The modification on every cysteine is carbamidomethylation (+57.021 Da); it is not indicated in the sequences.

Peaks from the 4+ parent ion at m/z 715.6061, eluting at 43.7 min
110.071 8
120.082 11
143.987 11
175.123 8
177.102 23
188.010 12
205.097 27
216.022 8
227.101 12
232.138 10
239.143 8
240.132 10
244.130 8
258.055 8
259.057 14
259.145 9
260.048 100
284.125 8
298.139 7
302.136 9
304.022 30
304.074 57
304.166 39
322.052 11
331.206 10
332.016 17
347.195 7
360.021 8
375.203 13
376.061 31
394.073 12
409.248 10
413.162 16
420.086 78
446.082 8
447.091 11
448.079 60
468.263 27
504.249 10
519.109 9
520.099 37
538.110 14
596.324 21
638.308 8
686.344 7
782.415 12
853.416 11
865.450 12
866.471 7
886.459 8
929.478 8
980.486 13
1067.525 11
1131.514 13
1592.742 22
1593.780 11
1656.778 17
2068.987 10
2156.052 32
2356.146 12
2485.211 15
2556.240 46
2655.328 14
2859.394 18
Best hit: GFVAETVSGVQKPEADLSDM(+15.99)SVQHVGR (99%)
Formula: C121H195N35O43S; Precursor mass error: +2.9 ppm; Matched intensity: 40%; Backbone bonds with an ion: 15 of 26; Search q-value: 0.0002; Neutral mass: 2858.395 Da; Order not shown by the fragments: G1-F2, T6-V7, G9-V10, Q11-K12, P13-L17, S18-D19, S21-V22, G26-R27
Annotated peaks:
110.071 8 immonium H
120.082 11 immonium F
143.987 11 unknown
175.123 8 unknown
177.102 23 a2+
188.010 12 unknown
205.097 27 b2+
216.022 8 unknown
227.101 12 unknown
232.138 10 y2+
239.143 8 unknown
240.132 10 unknown
244.130 8 internal VSG
258.055 8 unknown
259.057 14 unknown
259.145 9 unknown
260.048 100 unknown
284.125 8 internal AET-H2O
298.139 7 internal PEA
302.136 9 internal AET
304.022 30 unknown
304.074 57 unknown
304.166 39 b3+
322.052 11 unknown
331.206 10 y3+
332.016 17 unknown
347.195 7 unknown
360.021 8 unknown
375.203 13 b4+
376.061 31 unknown
394.073 12 unknown
409.248 10 unknown
413.162 16 unknown
420.086 78 unknown
446.082 8 unknown
447.091 11 unknown
448.079 60 unknown
468.263 27 y4+
504.249 10 b5+
519.109 9 unknown
520.099 37 unknown
538.110 14 unknown
596.324 21 y5+
638.308 8 y17+++
686.344 7 b7-H2O+
782.415 12 y7+
853.416 11 unknown
865.450 12 unknown
866.471 7 unknown
886.459 8 unknown
929.478 8 y8+
980.486 13 y9-CH4SO+
1067.525 11 y10-CH4SO+
1131.514 13 y10+
1592.742 22 unknown
1593.780 11 unknown
1656.778 17 y15+
2068.987 10 y19+
2156.052 32 y20+
2356.146 12 y22+
2485.211 15 y23+
2556.240 46 y24+
2655.328 14 y25+
2859.394 18 parent+

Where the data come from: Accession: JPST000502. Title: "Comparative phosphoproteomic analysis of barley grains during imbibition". Recorded for this sample: organism: Hordeum vulgare; strain: Golden Promise; material: embryo; extract: phosphopeptide enrichment (HAMMOC, titania). For digestion, trypsin was used. Tandem mass spectra were obtained on TripleTOF 5600.